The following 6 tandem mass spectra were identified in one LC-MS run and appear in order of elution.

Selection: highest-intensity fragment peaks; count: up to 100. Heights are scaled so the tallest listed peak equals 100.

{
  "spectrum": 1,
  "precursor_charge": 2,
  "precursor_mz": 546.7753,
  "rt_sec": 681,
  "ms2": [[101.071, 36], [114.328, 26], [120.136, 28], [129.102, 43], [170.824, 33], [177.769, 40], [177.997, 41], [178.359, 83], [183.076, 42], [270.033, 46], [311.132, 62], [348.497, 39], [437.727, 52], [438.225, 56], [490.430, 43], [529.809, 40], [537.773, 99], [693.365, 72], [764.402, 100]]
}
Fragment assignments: 693.365 -> y5, 764.402 -> y6, 129.102 -> y1-H2O, 437.727 -> y7-H2O++, 438.225 -> y7-NH3++, 183.076 -> b2-H2O, 311.132 -> b3-H2O, 537.773 -> precursor-H2O++, 101.071 -> imm. Q
Plausible peptides:
1) EAQAENFRK, probability 90%
Modifications: none
Formula: C46H73N15O16
Precursor mass error: +0.1 ppm
Species: Vibrio cholerae
Observed mass: 1091.536 Da
Order taken from the database: E1-Q3, E5-K9

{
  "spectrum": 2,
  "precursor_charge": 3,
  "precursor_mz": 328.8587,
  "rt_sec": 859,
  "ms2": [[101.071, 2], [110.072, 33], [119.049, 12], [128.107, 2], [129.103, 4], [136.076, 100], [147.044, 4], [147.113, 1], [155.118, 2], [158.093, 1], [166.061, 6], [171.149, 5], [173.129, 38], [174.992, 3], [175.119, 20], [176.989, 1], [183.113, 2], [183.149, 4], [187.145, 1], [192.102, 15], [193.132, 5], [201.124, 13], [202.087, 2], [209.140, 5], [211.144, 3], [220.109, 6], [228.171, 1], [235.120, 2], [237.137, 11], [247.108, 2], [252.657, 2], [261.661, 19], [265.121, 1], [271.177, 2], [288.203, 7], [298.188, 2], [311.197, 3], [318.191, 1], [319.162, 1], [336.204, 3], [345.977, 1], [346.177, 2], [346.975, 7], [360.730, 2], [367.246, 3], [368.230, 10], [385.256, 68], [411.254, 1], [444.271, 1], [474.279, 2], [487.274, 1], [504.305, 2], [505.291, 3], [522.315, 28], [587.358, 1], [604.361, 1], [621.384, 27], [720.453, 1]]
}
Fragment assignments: 175.119 -> y1, 288.203 -> y2, 385.256 -> y3, 193.132 -> y3++, 522.315 -> y4, 261.661 -> y4++, 621.384 -> y5, 311.197 -> y5++, 720.453 -> y6, 360.730 -> y6++, 411.254 -> y7++, 265.121 -> b2, 158.093 -> y1-NH3, 271.177 -> y2-NH3, 367.246 -> y3-H2O, 368.230 -> y3-NH3, 504.305 -> y4-H2O, 505.291 -> y4-NH3, 604.361 -> y5-NH3, 247.108 -> b2-H2O, 346.177 -> b3-H2O, 173.129 -> internal TV-CO, 183.113 -> internal TV-H2O, 183.149 -> internal PI-CO, 201.124 -> internal TV, 209.140 -> internal VH-CO, 211.144 -> internal PI, 235.120 -> internal HP, 237.137 -> internal VH, 336.204 -> internal VVH, 110.072 -> imm. H, 136.076 -> imm. Y
Plausible peptides:
1) YTVVHPIR, probability 99%
Modifications: none
Formula: C46H73N13O11
Precursor mass error: -1.0 ppm
Species: Vibrio cholerae
Observed mass: 983.554 Da
Order taken from the database: none

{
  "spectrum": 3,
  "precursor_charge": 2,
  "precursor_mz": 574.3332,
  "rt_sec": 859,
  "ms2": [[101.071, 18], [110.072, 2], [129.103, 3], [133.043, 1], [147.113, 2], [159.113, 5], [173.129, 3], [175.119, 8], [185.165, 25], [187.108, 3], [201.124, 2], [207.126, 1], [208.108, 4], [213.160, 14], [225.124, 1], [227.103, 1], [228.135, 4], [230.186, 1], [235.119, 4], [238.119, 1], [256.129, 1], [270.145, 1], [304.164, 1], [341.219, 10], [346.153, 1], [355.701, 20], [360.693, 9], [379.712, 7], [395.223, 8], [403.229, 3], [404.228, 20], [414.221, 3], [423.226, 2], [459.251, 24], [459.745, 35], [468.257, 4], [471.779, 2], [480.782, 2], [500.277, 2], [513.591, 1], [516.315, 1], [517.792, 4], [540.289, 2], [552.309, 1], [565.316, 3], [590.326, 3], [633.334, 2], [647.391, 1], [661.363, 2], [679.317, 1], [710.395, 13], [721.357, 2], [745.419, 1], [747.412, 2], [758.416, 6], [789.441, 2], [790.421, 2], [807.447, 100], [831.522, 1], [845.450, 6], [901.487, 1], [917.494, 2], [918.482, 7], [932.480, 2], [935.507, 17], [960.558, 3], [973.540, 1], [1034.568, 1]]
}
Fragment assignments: 175.119 -> y1, 304.164 -> y2, 403.229 -> y3, 516.315 -> y4, 710.395 -> y6, 355.701 -> y6++, 807.447 -> y7, 404.228 -> y7++, 935.507 -> y8, 468.257 -> y8++, 1034.568 -> y9, 517.792 -> y9++, 213.160 -> b2, 341.219 -> b3, 973.540 -> b9, 789.441 -> y7-H2O, 790.421 -> y7-NH3, 395.223 -> y7-H2O++, 917.494 -> y8-H2O, 918.482 -> y8-NH3, 459.251 -> y8-H2O++, 459.745 -> y8-NH3++, 185.165 -> a2, 207.126 -> internal PH-CO, 228.135 -> internal VQ, 235.119 -> internal PH, 633.334 -> internal PHGIVE, 101.071 -> imm. Q, 110.072 -> imm. H
Plausible peptides:
1) LVQPHGIVER, probability 99%
Modifications: none
Formula: C51H86N16O14
Precursor mass error: +0.8 ppm
Species: Vibrio cholerae
Observed mass: 1146.652 Da
Order taken from the database: H5-G6

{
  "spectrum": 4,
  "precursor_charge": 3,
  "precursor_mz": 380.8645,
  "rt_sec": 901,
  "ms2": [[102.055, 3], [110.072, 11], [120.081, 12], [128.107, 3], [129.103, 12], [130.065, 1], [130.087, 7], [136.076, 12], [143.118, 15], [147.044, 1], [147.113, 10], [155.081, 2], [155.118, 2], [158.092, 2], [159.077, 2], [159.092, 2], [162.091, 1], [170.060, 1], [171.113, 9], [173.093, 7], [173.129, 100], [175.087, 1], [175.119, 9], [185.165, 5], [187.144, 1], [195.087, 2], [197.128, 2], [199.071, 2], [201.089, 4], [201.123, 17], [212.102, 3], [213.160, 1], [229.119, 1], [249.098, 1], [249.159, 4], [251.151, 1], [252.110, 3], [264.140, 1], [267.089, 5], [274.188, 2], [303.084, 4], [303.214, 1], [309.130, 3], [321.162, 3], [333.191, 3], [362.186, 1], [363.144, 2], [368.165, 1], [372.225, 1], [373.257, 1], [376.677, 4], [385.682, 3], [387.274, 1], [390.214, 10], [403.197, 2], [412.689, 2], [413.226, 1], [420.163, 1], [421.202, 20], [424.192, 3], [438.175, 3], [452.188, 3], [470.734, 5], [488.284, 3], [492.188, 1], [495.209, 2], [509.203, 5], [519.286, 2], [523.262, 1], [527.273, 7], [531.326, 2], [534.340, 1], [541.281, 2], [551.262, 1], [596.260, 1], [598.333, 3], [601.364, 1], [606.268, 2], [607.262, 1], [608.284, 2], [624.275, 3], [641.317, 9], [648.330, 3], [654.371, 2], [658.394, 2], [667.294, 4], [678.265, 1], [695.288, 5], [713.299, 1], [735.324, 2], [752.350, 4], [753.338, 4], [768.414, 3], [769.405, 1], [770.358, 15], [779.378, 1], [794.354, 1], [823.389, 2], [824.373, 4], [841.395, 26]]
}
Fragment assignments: 147.113 -> y1, 333.191 -> y2, 390.214 -> y3, 527.273 -> y4, 264.140 -> y4++, 641.317 -> y5, 321.162 -> y5++, 770.358 -> y6, 385.682 -> y6++, 841.395 -> y7, 421.202 -> y7++, 470.734 -> y8++, 201.123 -> b2, 129.103 -> y1-H2O, 130.087 -> y1-NH3, 752.350 -> y6-H2O, 753.338 -> y6-NH3, 376.677 -> y6-H2O++, 823.389 -> y7-H2O, 824.373 -> y7-NH3, 412.689 -> y7-NH3++, 173.129 -> a2, 143.118 -> internal VA-CO, 171.113 -> internal VA, 185.165 -> internal LV-CO, 195.087 -> internal HG, 213.160 -> internal LV, 252.110 -> internal NH, 309.130 -> internal NHG, 438.175 -> internal ENHG, 452.188 -> internal AENH, 495.209 -> internal NHGW, 102.055 -> imm. E, 110.072 -> imm. H, 159.092 -> imm. W
Plausible peptides:
1) SLVAENHGWK, probability 99%
Modifications: none
Formula: C51H77N15O15
Precursor mass error: -0.6 ppm
Species: Vibrio cholerae
Observed mass: 1139.572 Da
Order taken from the database: S1-L2

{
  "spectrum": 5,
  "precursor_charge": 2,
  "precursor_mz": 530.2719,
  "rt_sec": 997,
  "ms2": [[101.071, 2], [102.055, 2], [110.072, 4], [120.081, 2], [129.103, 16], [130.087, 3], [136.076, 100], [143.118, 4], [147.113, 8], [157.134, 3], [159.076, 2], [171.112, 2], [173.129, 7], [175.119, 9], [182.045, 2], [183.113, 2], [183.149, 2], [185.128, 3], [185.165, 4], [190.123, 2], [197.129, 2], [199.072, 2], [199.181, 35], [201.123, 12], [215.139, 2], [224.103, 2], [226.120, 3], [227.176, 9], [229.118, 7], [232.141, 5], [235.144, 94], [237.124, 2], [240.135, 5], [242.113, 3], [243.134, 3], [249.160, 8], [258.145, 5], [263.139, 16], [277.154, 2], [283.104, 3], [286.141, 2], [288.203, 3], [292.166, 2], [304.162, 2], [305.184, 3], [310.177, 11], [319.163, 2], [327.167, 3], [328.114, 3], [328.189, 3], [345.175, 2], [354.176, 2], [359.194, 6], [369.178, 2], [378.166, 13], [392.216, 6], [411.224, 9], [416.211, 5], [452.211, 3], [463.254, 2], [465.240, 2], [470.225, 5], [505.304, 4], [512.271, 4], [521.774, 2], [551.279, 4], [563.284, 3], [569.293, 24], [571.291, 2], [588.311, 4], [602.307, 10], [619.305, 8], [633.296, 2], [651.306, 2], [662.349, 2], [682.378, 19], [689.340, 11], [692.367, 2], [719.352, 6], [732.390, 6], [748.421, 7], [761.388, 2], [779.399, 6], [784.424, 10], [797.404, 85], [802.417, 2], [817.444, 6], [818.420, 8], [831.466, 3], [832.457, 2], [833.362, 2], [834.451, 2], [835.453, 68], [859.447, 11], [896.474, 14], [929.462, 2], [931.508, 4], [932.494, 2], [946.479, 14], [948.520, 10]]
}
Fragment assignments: 147.113 -> y1, 310.177 -> y2, 411.224 -> y3, 512.271 -> y4, 569.293 -> y5, 682.378 -> y6, 797.404 -> y7, 896.474 -> y8, 263.139 -> b2, 378.166 -> b3, 129.103 -> y1-H2O, 130.087 -> y1-NH3, 292.166 -> y2-H2O, 551.279 -> y5-H2O, 779.399 -> y7-H2O, 235.144 -> a2, 143.118 -> internal IG-CO, 159.076 -> internal GT, 171.112 -> internal IG, 201.123 -> internal DI-CO, 229.118 -> internal DI, 286.141 -> internal DIG, 328.189 -> internal VDI, 136.076 -> imm. Y
Plausible peptides:
1) YVDIGTTYK, probability 99%
Modifications: none
Formula: C49H74N10O16
Precursor mass error: +0.8 ppm
Species: Vibrio cholerae
Observed mass: 1058.529 Da
Order taken from the database: none

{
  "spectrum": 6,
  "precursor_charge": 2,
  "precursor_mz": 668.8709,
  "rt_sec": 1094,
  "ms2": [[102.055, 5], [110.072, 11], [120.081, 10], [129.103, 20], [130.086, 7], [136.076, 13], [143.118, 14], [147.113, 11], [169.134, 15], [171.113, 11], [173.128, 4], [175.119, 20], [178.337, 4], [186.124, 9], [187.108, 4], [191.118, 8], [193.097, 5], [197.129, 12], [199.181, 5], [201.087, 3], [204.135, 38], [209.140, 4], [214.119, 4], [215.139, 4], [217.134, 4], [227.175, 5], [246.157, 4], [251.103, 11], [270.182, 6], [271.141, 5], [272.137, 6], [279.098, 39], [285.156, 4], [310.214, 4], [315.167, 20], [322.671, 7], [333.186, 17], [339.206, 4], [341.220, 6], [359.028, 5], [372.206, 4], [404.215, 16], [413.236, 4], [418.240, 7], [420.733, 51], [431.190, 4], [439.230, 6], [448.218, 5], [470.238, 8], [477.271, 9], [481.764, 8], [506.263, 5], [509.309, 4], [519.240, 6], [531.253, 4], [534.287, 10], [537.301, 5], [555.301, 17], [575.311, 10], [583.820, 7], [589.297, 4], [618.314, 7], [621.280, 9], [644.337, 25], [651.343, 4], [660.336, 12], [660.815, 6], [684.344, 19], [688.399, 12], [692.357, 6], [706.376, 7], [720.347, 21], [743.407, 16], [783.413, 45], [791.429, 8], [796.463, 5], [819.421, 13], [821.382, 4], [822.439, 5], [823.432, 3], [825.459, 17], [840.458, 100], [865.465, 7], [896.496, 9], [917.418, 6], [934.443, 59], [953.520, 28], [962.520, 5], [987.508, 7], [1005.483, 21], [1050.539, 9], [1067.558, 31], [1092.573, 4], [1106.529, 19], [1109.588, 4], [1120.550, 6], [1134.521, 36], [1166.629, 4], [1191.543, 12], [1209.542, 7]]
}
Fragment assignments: 175.119 -> y1, 246.157 -> y2, 418.240 -> y4, 555.301 -> y5, 684.344 -> y6, 783.413 -> y7, 896.496 -> y8, 953.520 -> y9, 1067.558 -> y10, 534.287 -> y10++, 1166.629 -> y11, 583.820 -> y11++, 171.113 -> b2, 270.182 -> b3, 1050.539 -> y10-NH3, 575.311 -> y11-NH3++, 537.301 -> b6-NH3, 143.118 -> a2, 271.141 -> internal VNG, 285.156 -> internal NGI, 102.055 -> imm. E, 110.072 -> imm. H
Plausible peptides:
1) GLVNGIVEHTAAR, probability 99%
Modifications: none
Formula: C57H97N19O18
Precursor mass error: +1.0 ppm
Species: Vibrio cholerae
Observed mass: 1335.727 Da
Order taken from the database: G1-L2, T10-A11
Further peaks fit a co-eluting peptide: LLFHHIVTAER/2 at m/z 668.38, with 227.175 -> b2, 688.399 -> y6, 825.459 -> y7, 962.520 -> y8, 1109.588 -> y9

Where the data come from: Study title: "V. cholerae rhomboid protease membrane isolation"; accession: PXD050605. Taxonomy: Vibrio cholerae O1 biovar El Tor str. N16961. Membrane fractions of Vibrio cholerae wild type, a glpG deletion mutant and an rssP insertion mutant were compared by label-free proteomics. The aim was to find proteins that need the rhomboid proteases GlpG or RssP for membrane localization. Sample conditions: strain: N16961; material: membrane fraction; fraction: gel band 10. Enzymatic digestion was performed using trypsin. What were the spectra measured on? Orbitrap Fusion Lumos.